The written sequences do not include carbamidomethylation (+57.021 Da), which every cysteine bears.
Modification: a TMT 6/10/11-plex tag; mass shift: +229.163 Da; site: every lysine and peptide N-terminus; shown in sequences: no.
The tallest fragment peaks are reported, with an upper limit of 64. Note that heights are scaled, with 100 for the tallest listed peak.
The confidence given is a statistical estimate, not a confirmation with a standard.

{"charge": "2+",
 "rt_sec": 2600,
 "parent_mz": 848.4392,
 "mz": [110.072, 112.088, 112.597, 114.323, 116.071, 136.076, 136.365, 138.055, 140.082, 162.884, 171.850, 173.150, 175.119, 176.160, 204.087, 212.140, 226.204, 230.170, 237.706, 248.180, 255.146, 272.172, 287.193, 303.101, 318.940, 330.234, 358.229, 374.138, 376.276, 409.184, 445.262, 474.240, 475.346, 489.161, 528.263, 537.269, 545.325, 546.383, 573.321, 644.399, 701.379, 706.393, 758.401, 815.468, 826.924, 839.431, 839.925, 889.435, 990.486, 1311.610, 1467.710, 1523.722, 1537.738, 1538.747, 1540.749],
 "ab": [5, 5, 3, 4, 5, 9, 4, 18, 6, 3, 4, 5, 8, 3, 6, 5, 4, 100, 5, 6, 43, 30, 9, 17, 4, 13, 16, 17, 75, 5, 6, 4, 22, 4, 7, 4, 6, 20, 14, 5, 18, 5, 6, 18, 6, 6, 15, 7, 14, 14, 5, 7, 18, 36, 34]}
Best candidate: GASQQGMTTYGLPR, 99%
Modified residues: only the fixed ones | Calculated mass: 1694.8613 Da | Precursor mass error: +1.5 ppm | Bonds covered: 10 of 13 | Species: Oreochromis niloticus | Stretches of unproven order: T9-L12
Peak labels: {"112.088": "immonium R-NH3", "136.076": "immonium Y", "175.119": "y1", "230.170": "tag ion", "255.146": "y2-NH3", "272.172": "y2", "287.193": "b1", "330.234": "a2", "358.229": "b2", "445.262": "b3", "545.325": "a4", "573.321": "b4", "701.379": "b5", "706.393": "y6", "758.401": "b6", "839.431": "precursor-H2O^2+", "839.925": "precursor-NH3^2+", "889.435": "b7", "990.486": "b8"}

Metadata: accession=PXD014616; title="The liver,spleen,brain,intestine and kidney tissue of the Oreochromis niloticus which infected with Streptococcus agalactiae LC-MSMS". The sample analysed here came from Oreochromis niloticus niloticus. Conditions of this sample: fraction: 5. Protease: trypsin. The fragmentation method was HCD, and the measurements were made on Q Exactive.